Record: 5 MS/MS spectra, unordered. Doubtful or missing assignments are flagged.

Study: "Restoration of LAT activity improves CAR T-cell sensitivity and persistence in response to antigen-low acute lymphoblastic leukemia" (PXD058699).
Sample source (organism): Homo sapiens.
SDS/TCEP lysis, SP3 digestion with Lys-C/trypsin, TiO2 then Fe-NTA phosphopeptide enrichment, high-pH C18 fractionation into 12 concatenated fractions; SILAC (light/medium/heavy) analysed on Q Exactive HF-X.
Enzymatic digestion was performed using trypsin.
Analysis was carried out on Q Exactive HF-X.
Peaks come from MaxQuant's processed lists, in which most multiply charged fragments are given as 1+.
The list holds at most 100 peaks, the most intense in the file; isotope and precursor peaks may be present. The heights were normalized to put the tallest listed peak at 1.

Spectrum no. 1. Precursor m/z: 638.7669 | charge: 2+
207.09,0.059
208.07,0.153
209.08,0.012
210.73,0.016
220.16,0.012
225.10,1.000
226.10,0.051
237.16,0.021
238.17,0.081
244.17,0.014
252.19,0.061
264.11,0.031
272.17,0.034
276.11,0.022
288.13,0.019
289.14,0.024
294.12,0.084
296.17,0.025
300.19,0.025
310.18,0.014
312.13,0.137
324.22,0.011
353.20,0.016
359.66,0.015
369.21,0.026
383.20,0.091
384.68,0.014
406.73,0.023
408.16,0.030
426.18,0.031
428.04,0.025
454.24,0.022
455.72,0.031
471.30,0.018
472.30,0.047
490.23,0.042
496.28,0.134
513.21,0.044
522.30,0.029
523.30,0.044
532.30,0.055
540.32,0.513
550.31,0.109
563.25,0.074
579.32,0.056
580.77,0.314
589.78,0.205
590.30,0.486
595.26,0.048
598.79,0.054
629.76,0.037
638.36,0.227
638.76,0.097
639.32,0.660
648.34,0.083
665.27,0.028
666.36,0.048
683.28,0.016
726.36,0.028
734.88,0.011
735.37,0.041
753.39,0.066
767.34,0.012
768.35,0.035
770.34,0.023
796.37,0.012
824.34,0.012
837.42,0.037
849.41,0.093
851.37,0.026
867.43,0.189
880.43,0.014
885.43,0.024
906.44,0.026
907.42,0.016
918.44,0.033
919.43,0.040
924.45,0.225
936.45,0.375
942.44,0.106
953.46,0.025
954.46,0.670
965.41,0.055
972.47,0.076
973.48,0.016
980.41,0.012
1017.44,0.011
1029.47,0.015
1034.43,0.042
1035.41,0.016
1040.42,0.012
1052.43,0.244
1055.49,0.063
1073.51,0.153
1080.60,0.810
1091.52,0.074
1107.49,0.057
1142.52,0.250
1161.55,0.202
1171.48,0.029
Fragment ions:
296.17 y2
383.20 y3
496.28 y4
851.37 y7
965.41 y8
1052.43 y9
595.26 y10^2+
225.10 b2
312.13 b3
426.18 b4
513.21 b5
579.32 y5-H3PO4
753.39 y7-H3PO4
867.43 y8-H3PO4
954.46 y9-H3PO4
1034.43 y9-H2O
1035.41 y9-NH3
1091.52 y10-H3PO4
1171.48 y10-H2O
207.09 b2-H2O
294.12 b3-H2O
408.16 b4-H2O
683.28 b7-H3PO4
796.37 b8-H3PO4
589.78 p-H3PO4^2+
629.76 p-H2O^2+
226.10 b2 13C
Leading candidate: SHSNSST[Phospho]LSDR[Label:13C(6)] (prob. 0.75) / SHSNSS[Phospho]TLSDR[Label:13C(6)] (prob. 0.25)

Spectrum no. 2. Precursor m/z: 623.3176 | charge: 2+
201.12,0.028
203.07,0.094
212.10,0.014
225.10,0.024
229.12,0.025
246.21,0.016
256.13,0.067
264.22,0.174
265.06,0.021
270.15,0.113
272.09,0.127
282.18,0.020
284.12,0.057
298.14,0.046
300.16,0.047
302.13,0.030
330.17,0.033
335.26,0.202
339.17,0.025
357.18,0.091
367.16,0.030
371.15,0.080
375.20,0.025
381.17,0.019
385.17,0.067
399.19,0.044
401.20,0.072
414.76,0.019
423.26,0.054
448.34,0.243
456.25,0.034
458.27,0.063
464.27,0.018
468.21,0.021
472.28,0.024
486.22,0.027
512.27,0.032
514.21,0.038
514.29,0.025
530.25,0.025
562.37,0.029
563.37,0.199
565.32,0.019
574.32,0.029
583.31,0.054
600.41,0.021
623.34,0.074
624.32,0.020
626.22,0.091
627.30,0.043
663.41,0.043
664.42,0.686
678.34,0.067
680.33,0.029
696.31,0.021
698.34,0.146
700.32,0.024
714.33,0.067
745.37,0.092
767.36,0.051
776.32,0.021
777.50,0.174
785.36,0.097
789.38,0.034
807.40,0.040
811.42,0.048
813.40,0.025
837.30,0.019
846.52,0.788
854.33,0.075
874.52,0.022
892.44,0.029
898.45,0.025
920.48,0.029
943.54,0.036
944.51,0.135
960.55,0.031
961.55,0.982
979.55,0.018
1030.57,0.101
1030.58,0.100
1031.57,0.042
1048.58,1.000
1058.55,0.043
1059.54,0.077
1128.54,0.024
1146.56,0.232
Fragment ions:
264.22 y2
335.26 y3
448.34 y4
563.37 y5
664.42 y6
777.50 y7
944.51 y8
1059.54 y9
1146.56 y10
302.13 b3
246.21 y2-H2O
846.52 y8-H3PO4
961.55 y9-H3PO4
1048.58 y10-H3PO4
1128.54 y10-H2O
284.12 b3-H2O
371.15 b4-H3PO4
700.32 b7-H3PO4
813.40 b8-H3PO4
574.32 p-H3PO4^2+
201.12 int DL-CO
203.07 int SD
229.12 int DL
300.16 int DLA
330.17 int LTD
401.20 int TDLA
Leading candidate: VSDS[Phospho]LTDLALK[Label:2H(4)] (prob. 0.99)
Cleavages seen: 9 of 10

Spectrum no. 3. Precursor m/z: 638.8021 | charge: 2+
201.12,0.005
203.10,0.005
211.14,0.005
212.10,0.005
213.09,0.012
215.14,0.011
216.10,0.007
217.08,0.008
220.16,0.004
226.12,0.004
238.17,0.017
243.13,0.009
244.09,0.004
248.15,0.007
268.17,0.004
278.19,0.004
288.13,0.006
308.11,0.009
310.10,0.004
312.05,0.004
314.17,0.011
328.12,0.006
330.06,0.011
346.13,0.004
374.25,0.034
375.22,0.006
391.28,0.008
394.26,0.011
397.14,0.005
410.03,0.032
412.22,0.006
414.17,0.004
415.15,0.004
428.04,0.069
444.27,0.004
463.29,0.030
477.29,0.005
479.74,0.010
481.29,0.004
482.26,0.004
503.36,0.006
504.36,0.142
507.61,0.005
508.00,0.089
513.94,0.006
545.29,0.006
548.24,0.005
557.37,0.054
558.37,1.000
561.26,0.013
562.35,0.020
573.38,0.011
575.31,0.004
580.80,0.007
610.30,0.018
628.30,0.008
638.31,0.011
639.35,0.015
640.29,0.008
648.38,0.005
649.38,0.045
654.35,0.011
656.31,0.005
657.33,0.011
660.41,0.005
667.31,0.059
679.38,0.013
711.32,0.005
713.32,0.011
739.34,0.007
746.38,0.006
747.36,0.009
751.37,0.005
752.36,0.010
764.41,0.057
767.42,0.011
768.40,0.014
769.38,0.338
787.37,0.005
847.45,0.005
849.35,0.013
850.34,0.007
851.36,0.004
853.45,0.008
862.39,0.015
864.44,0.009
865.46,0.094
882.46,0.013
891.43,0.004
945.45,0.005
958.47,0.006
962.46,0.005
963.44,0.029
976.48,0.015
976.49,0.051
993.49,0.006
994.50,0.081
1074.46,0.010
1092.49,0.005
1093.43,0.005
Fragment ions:
238.17 y2
394.26 y4
561.26 y5
747.36 y7
862.39 y8
963.44 y9
1092.49 y10
314.17 b3
220.16 y2-H2O
562.35 y6-H3PO4
649.38 y7-H3PO4
764.41 y8-H3PO4
865.46 y9-H3PO4
994.50 y10-H3PO4
1074.46 y10-H2O
Leading candidate: ALETDSVS[Phospho]GVSK[Label:2H(4)] (prob. 0.98)
Cleavages seen: 7 of 11

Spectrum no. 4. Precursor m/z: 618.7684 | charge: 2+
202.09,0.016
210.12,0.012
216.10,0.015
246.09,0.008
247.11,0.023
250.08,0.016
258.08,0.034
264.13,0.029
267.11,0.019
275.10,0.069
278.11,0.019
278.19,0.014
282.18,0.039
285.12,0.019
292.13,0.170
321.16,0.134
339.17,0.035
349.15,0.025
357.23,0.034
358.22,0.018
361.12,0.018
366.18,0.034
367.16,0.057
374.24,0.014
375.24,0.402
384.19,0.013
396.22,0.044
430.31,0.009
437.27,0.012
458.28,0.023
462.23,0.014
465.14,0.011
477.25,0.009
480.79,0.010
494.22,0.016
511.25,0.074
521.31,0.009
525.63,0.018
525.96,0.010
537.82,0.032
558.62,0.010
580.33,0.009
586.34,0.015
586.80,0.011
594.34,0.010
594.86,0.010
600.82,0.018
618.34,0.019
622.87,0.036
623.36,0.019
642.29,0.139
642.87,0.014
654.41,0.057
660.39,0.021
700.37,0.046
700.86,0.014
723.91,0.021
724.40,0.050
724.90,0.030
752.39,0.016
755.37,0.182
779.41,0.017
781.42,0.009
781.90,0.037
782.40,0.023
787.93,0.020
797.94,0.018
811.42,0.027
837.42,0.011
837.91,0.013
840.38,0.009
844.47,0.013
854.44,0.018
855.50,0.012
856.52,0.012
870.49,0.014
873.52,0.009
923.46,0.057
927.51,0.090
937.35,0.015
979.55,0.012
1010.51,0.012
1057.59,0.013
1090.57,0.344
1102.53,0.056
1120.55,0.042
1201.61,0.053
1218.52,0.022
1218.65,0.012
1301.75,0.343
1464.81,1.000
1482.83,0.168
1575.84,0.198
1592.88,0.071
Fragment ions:
282.18 y2
396.22 y3
511.25 y4
642.29 y5
755.37 y6
854.44 y7
216.10 b2
494.22 y4-NH3
837.42 y7-NH3
923.46 y8-H3PO4
462.23 y8-H3PO4^2+
285.12 b3-H3PO4
384.19 b4-H3PO4
465.14 b4-NH3
937.35 b8-H2O
Leading candidate: QSS[Phospho]VLMDNMK[Label:2H(4)] (prob. 0.90)
Cleavages seen: 7 of 9

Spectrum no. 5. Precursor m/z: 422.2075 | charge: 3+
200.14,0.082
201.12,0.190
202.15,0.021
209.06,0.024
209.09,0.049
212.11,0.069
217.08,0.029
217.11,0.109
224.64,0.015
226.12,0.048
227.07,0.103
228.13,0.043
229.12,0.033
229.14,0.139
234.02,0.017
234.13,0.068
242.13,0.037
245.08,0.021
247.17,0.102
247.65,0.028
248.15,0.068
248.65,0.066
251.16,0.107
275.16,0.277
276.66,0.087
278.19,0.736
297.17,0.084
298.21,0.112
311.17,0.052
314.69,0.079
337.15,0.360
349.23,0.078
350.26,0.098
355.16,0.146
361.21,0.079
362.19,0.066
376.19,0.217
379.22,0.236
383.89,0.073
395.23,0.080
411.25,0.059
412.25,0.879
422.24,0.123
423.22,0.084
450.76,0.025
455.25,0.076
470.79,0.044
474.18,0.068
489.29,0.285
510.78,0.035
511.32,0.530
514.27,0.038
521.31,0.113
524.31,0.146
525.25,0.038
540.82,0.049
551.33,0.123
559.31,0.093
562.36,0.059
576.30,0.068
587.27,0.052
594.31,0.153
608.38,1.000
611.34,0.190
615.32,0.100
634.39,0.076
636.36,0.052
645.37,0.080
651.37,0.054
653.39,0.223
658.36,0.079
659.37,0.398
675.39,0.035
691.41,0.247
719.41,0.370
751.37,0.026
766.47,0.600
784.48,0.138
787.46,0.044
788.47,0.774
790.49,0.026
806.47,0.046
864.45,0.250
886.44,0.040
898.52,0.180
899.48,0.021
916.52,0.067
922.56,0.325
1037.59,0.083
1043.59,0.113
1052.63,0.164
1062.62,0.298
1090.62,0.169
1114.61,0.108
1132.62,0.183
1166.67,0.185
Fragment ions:
278.19 y2
751.37 y6
376.19 y6^2+
864.45 y7
510.78 y9^2+
245.08 b2
653.39 y6-H3PO4
766.47 y7-H3PO4
922.56 y9-H3PO4
1037.59 y10-H3PO4
227.07 b2-H2O
217.08 a2
Leading candidate: EDGVLGSR[Label:13C(6)]S[Phospho]PR[Label:13C(6)] (prob. 0.90) / EDGVLGS[Phospho]R[Label:13C(6)]SPR[Label:13C(6)] (prob. 0.05)
Cleavages seen: 4 of 10